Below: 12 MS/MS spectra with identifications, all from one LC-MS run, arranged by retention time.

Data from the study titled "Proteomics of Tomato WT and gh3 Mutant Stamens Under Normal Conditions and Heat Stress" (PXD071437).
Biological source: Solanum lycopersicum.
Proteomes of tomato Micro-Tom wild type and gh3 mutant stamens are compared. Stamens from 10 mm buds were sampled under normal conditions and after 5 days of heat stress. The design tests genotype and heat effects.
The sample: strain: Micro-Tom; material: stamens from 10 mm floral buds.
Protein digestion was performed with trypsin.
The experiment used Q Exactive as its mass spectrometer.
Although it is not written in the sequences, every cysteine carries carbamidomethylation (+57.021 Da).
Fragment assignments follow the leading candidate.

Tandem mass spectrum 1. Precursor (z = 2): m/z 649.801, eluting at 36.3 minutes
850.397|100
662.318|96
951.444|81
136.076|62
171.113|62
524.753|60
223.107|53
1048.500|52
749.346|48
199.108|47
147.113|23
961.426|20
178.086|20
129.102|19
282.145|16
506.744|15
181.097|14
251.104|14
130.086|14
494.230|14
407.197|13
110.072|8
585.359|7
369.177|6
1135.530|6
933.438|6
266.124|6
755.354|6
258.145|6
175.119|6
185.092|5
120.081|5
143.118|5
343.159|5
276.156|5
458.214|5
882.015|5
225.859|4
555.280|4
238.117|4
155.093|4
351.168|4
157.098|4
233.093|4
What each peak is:
147.113,y_1
276.156,y_2
407.197,y_3
494.230,y_4
662.318,y_6
749.346,y_7
850.397,y_8
951.444,y_9
1048.500,y_10
524.753,y_10^2
1135.530,y_11
251.104,b_2
129.102,y_1-18
130.086,y_1-17
258.145,y_2-18
933.438,y_9-18
233.093,b_2-18
223.107,a_2
157.098,internal SP-28
171.113,internal PT-28
181.097,internal PT-18
185.092,internal SP
199.108,internal PT
343.159,internal SPAS
555.280,internal PTTSPA
136.076,Imm-Y
Match: YSPTTSPASMEK
How sure: secure
Mods: none
Cleavages seen: 10 of 11
Observed mass: 1297.587 Da

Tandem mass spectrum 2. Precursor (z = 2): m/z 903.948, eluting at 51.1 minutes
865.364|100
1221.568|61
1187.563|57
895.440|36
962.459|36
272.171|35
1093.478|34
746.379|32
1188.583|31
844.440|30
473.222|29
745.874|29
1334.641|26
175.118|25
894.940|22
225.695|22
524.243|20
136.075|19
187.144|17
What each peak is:
175.118,y_1
524.243,y_4
865.364,y_7
1093.478,y_9
1221.568,y_10
1334.641,y_11
473.222,b_4
187.144,a_2
894.940,prec-18^2
136.075,Imm-Y
895.440,prec-18^2 iso1
Match: TLEEIKEVPEDEGYR
How sure: probable
Mods: none
Cleavages seen: 6 of 14
Taxon: Solanum lycopersicum
Observed mass: 1805.881 Da

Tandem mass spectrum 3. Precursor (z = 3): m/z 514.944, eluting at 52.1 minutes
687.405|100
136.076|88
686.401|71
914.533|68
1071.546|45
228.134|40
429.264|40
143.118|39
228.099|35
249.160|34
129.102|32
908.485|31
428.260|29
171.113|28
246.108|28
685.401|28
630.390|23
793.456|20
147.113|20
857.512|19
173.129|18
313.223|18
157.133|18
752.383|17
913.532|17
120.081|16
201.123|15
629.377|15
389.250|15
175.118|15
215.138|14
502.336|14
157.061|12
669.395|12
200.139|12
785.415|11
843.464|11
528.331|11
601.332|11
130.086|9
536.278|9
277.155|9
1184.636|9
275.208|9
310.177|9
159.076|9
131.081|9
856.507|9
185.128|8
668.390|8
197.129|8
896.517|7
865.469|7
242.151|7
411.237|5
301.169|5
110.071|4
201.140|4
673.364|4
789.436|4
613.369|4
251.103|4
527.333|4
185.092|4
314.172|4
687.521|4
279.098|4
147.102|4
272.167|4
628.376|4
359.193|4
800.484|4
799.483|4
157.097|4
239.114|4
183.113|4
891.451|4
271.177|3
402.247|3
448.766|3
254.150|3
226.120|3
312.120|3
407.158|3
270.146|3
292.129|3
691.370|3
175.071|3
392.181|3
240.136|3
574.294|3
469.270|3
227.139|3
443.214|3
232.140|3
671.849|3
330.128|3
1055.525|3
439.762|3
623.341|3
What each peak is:
147.113,y_1
275.208,y_2
389.250,y_3
502.336,y_4
630.390,y_5
793.456,y_6
908.485,y_7
1071.546,y_8
536.278,y_8^2
1184.636,y_9
671.849,y_11^2
201.123,b_2
359.193,b_4
129.102,y_1-18
130.086,y_1-17
613.369,y_5-17
891.451,y_7-17
183.113,b_2-18
270.146,b_3-18
173.129,a_2
228.099,internal SSA-18
246.108,internal SSA
392.181,internal LYD
407.158,internal DYQ
136.076,Imm-Y
Match: ISSALYDYQLNKK
How sure: secure
Mods: none
Cleavages seen: 10 of 12
Observed mass: 1541.810 Da

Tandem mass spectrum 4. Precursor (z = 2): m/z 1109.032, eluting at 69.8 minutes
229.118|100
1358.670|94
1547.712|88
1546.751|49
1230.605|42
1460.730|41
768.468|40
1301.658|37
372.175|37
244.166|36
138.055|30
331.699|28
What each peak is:
244.166,y_2
768.468,y_7
1230.605,y_11
1301.658,y_12
1358.670,y_13
1546.751,y_15
229.118,b_2
Match: VEIEEASTGADEMSPLLSNPK
How sure: probable
Mods: none
Cleavages seen: 7 of 20
Taxon: Solanum lycopersicum
Observed mass: 2216.049 Da

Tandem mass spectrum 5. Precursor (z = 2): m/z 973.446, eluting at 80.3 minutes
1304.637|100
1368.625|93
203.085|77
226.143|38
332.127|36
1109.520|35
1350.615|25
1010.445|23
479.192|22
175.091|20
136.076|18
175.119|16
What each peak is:
175.119,y_1
1010.445,y_8
1109.520,y_9
1368.625,y_12
203.085,b_2
332.127,b_3
479.192,b_4
1304.637,y_12-64
1350.615,y_12-18
175.091,a_2
Match: AMEFVGTTVESLTM[+15.9949]EER
How sure: probable
Mods: oxidation on M14
Cleavages seen: 7 of 16
Taxon: Solanum lycopersicum
Observed mass: 1944.877 Da

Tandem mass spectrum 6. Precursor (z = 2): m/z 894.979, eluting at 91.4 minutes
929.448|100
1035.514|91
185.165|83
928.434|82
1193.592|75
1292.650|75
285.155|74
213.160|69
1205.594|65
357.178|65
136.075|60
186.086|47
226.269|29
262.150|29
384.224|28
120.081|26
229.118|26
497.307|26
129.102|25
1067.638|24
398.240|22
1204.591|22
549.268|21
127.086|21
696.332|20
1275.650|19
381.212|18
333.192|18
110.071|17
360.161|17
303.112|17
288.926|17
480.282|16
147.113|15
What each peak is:
147.113,y_1
333.192,y_2
549.268,y_4
696.332,y_5
1035.514,y_8
1193.592,y_10
1292.650,y_11
213.160,b_2
398.240,b_4
497.307,b_5
129.102,y_1-18
381.212,b_4-17
480.282,b_5-17
185.165,a_2
186.086,internal AN
285.155,internal VAN
384.224,internal VANV
120.081,Imm-F
Match: IVANVVGTPELFSEWK
How sure: secure
Mods: none
Cleavages seen: 9 of 15
Taxon: Solanum lycopersicum
Observed mass: 1787.943 Da

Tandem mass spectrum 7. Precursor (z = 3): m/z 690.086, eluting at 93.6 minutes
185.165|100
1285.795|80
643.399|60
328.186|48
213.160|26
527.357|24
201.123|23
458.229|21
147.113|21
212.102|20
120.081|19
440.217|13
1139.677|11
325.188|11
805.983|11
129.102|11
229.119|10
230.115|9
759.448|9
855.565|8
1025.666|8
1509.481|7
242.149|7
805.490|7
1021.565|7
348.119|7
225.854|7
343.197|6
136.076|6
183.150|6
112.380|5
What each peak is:
147.113,y_1
527.357,y_5
855.565,y_8
1025.666,y_10
1285.795,y_12
643.399,y_12^2
213.160,b_2
328.186,b_3
129.102,y_1-18
805.490,y_15-18^2
805.983,y_15-17^2
185.165,a_2
201.123,internal LS
212.102,internal QT-18
229.119,internal ID
230.115,internal QT
242.149,internal LQ
325.188,internal LQT-18
343.197,internal LQT
136.076,Imm-Y
Match: VIDLQTLPYGLSLKPAVLK
How sure: probable
Mods: none
Cleavages seen: 7 of 18
Taxon: Solanum lycopersicum
Observed mass: 2067.236 Da

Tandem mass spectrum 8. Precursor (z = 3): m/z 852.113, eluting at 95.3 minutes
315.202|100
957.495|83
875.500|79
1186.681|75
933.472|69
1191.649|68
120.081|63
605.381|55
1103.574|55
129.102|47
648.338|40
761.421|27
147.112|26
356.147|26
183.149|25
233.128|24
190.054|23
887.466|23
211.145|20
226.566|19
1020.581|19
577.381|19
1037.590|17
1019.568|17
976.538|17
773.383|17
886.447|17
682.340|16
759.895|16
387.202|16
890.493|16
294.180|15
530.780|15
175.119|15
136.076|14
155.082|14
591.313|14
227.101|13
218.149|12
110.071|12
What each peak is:
147.112,y_1
294.180,y_2
591.313,y_5
648.338,y_6
761.421,y_7
933.472,y_9
1103.574,y_11
682.340,y_13^2
605.381,b_6
890.493,b_9
1037.590,b_10
1191.649,b_12
129.102,y_1-18
1019.568,b_10-18
577.381,a_6
155.082,internal PG
227.101,internal PE
110.071,Imm-H
120.081,Imm-F
136.076,Imm-Y
Match: AGILLHPTSFPGPYGIGDLGPEAFK
How sure: probable
Mods: none
Cleavages seen: 11 of 24
Taxon: Solanum lycopersicum
Observed mass: 2553.317 Da

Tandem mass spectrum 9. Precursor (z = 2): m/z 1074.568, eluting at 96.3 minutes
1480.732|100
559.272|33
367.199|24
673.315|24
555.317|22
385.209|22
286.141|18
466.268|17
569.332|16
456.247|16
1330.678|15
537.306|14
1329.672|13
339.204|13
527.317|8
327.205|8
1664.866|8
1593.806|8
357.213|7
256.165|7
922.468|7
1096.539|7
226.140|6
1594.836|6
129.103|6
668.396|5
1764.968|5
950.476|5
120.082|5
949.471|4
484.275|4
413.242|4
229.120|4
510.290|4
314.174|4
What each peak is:
559.272,y_5
673.315,y_6
949.471,y_8
1096.539,y_9
1480.732,y_13
1593.806,y_14
1664.866,y_15
229.120,b_2
286.141,b_3
385.209,b_4
484.275,b_5
555.317,b_6
668.396,b_7
129.103,y_1-18
367.199,b_4-18
466.268,b_5-18
537.306,b_6-18
357.213,a_4
527.317,a_6
256.165,internal VGV
327.205,internal GVVA
120.082,Imm-F
950.476,y_8 iso1
Match: EVGVVAIPTSVFYLNPEEGK
How sure: secure
Mods: none
Cleavages seen: 10 of 19
Taxon: Solanum lycopersicum
Observed mass: 2147.121 Da

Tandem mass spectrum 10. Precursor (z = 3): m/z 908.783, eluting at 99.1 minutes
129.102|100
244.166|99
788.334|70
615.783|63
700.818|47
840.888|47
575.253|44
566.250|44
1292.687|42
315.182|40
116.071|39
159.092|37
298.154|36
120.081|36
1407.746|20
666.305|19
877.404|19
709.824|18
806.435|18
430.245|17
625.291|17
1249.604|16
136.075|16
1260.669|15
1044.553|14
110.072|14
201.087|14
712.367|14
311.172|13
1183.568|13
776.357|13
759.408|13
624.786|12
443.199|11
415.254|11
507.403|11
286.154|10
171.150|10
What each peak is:
116.071,y_1
244.166,y_2
430.245,y_3
788.334,b_7
443.199,b_8^2
575.253,b_10^2
624.786,b_11^2
840.888,b_15^2
566.250,b_10-18^2
615.783,b_11-18^2
666.305,b_12-18^2
709.824,b_13-18^2
201.087,internal AE
286.154,internal VW
315.182,internal WK
415.254,internal TTIV
136.075,Imm-Y
159.092,Imm-W
625.291,b_11^2 iso1
Match: RPASNM[+15.9949]DPYTVTSMIAETTIVWKP
How sure: probable
Mods: oxidation on M6
Cleavages seen: 8 of 23
Taxon: Solanum lycopersicum
Observed mass: 2723.327 Da

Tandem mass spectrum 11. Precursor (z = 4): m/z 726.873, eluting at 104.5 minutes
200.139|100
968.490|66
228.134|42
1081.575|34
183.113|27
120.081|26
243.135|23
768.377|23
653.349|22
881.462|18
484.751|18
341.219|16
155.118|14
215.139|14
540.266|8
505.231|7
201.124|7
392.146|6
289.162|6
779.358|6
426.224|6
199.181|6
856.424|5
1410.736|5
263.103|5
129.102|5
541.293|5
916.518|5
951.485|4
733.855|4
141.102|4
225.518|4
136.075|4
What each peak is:
289.162,y_2
426.224,y_3
540.266,y_4
653.349,y_5
768.377,y_6
881.462,y_7
968.490,y_8
484.751,y_8^2
1081.575,y_9
541.293,y_9^2
1410.736,y_12
228.134,b_2
341.219,b_3
200.139,a_2
183.113,internal IS-18
201.124,internal IS
215.139,internal LE-28
243.135,internal LE
263.103,internal FD
392.146,internal EFD
505.231,internal LEFD
120.081,Imm-F
Match: NLLEFDISKSEFAESLISLDLNHNR
How sure: probable
Mods: none
Cleavages seen: 11 of 24
Observed mass: 2903.463 Da

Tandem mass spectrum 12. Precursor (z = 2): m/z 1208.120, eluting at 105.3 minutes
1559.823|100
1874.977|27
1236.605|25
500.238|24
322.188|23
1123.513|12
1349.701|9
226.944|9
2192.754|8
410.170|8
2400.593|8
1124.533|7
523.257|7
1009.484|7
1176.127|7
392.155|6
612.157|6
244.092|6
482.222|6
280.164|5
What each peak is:
322.188,y_2
1009.484,y_9
1123.513,y_10
1236.605,y_11
1349.701,y_12
1559.823,y_14
1874.977,y_17
244.092,b_2
410.170,b_4-18
523.257,b_5-18
500.238,internal PSISD
Match: ENPSISDIPILLNGSPVTMDFR
How sure: probable
Mods: none
Cleavages seen: 8 of 21
Taxon: Solanum lycopersicum
Observed mass: 2414.225 Da